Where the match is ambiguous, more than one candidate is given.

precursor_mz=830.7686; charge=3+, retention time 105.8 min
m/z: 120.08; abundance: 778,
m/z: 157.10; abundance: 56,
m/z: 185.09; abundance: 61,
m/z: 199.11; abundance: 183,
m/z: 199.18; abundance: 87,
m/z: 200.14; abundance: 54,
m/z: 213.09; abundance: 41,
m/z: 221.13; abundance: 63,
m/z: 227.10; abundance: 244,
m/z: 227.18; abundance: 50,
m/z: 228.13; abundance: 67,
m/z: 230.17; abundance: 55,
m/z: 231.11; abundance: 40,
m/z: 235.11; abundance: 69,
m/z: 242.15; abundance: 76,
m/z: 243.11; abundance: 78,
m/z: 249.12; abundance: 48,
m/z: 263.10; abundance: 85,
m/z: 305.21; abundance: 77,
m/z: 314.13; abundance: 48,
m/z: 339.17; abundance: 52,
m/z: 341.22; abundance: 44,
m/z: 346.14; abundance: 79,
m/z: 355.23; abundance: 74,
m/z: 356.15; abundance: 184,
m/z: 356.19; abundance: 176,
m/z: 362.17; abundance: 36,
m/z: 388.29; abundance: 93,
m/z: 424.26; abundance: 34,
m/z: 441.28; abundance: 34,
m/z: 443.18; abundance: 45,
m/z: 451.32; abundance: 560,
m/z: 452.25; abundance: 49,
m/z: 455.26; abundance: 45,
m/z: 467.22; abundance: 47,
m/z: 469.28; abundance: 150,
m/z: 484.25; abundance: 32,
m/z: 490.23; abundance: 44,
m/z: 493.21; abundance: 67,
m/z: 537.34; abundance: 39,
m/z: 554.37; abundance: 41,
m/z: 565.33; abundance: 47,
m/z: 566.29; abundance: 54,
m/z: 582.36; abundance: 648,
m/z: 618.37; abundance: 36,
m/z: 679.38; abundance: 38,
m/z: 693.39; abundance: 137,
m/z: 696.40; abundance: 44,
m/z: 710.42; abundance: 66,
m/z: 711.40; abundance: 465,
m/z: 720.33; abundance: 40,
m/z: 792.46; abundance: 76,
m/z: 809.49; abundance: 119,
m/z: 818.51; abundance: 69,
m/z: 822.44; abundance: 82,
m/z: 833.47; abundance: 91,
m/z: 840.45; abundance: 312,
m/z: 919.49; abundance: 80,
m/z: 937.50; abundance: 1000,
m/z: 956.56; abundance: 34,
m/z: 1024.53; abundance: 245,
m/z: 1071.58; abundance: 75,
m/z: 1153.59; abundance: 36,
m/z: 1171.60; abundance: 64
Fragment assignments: 451.32 (y1+ +K[TMTpro]), 711.40 (y3+ +EM), 840.45 (y4+ +E), 937.50 (y5+ +P), 1024.53 (y6+ +S), 1171.60 (y7+ +F), 227.18 (b2+ +IL), 355.23 (b3+ +Q), 469.28 (b4+ +N), 582.36 (b5+ +I), 710.42 (b6+ +Q), 809.49 (b7+ +V), 956.56 (b8+ +F), 1071.58 (b9+ +D), 822.44 (y4-H2O+), 919.49 (y5-H2O+), 1153.59 (y7-H2O+), 452.25 (b4-NH3+), 565.33 (b5-NH3+), 693.39 (b6-NH3+), 792.46 (b7-NH3+), 199.18 (a2+), 441.28 (a4+), 554.37 (a5+), 157.10 (internal-SP-CO), 185.09 (internal-SP), 199.11 (internal-PE-CO), 200.14 (internal-NI-CO), 221.13 (internal-FT-CO), 227.10 (internal-PE), 228.13 (internal-NI), 231.11 (internal-FT-H2O), 235.11 (internal-FS), 242.15 (internal-LQ), 243.11 (internal-QN), 249.12 (internal-FT), 263.10 (internal-FD), 314.13 (internal-SPE), 341.22 (internal-IQV), 356.15 (internal-PEE), 356.19 (internal-LQN), 362.17 (internal-VFD), 443.18 (internal-SPEE), 455.26 (internal-NIQV), 484.25 (internal-QNIQ), 490.23 (internal-QVFD), 120.08 (imm. F), 305.21 (intact tag)
Assignment: ILQNIQVFDFTFSPEEMK[TMTpro]
Confidence: 0.99
Chemical formula: C109[13C]7H177N23[15N]2O33S
Calculated monoisotopic mass: 2489.2837 Da
Mass error: +0.1 ppm
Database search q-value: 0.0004
From protein: Aldo-keto reductase family 1 member A1 (Akr1a1, P51635)
Species: Rattus norvegicus
Measured neutral mass: 2489.284 Da
Residues whose order the peaks leave open: F10-T11, E16-M17

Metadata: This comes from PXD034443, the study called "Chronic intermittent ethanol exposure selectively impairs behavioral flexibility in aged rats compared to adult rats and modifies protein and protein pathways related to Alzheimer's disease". The sample originates from Rattus norvegicus. Recorded for this sample: material: hippocampus; time: young adult (8 weeks old at start); tmt mix: ethanol gavage and water gavage rats; fraction: 6. The protein sample was treated with trypsin for digestion. Which instrument? Q Exactive HF.